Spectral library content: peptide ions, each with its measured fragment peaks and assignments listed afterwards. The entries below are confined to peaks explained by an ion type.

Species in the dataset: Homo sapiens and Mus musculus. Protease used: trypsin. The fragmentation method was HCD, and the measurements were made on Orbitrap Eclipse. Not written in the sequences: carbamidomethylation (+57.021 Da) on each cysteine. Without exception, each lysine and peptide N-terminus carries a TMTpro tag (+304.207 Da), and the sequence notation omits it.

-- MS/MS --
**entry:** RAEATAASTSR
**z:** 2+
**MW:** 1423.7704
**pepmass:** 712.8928
158.0924 | 19 <y1-NH3>
175.1189 | 43 <y1>
245.1246 | 16 <y2-NH3>
262.1509 | 12 <y2>
346.1721 | 8 <y3-NH3>
452.7627 | 15 <b6²⁺>
461.3158 | 13 <b1>
488.2807 | 17 <b7²⁺>
504.3581 | 10 <a2>
522.7922 | 8 <b8-H2O²⁺>
531.7968 | 19 <b8²⁺>
573.3161 | 17 <b9-H2O²⁺>
633.3993 | 13 <a3>
644.3679 | 16 <b3-NH3>
703.8861 | 31 <precursor-H2O²⁺>
704.3784 | 100 <precursor-NH3²⁺>
715.4064 | 11 <b4-NH3>
764.3889 | 29 <y8>
816.4553 | 12 <b5-NH3>
876.5227 | 15 <a6>
887.4886 | 11 <b6-NH3>
893.4299 | 15 <y9>
904.5156 | 10 <b6>
947.5574 | 18 <a7>
964.4683 | 35 <y10>
975.5531 | 11 <b7>
1034.5887 | 18 <a8>
1044.5800 | 7 <b8-H2O>
1062.5824 | 7 <b8>
Match confidence: 99%